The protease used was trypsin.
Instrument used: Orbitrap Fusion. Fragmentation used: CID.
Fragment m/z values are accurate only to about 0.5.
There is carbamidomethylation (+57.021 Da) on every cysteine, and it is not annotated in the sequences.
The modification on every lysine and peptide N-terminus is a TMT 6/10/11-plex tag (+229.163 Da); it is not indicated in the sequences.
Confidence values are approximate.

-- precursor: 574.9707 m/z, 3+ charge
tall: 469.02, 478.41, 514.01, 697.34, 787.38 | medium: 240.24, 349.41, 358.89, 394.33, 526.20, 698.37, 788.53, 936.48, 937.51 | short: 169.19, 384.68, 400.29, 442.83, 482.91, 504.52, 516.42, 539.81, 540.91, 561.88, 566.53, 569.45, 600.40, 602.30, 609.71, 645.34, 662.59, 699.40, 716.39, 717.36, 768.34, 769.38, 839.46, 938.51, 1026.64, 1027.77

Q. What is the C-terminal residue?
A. Arginine [R].

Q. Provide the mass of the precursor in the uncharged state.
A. 1721.890 Da, from (m/z − 1.00728) × 3.

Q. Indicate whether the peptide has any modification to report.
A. No, nothing to report.

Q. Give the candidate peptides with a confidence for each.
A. QSAEAAPAAPAEPQR, 99%

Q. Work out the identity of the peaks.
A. 469.02 -> y9++; 514.01 -> b9++; 697.34 -> y6+; 787.38 -> b6+; 478.41 -> b8++; 394.33 -> b6++; 788.53 -> b6+ M+1; 936.48 -> y9+; 349.41 -> y6++; 358.89 -> b5++; 716.39 -> b5+; 442.83 -> b7++; 768.34 -> y7+; 1026.64 -> b9+; 645.34 -> b4+; 400.29 -> y3+; 717.36 -> b5+ M+1; 539.81 -> y11++; 839.46 -> y8+; 1027.77 -> b9+ M+1; 600.40 -> y5+; 384.68 -> y7++; 516.42 -> b3+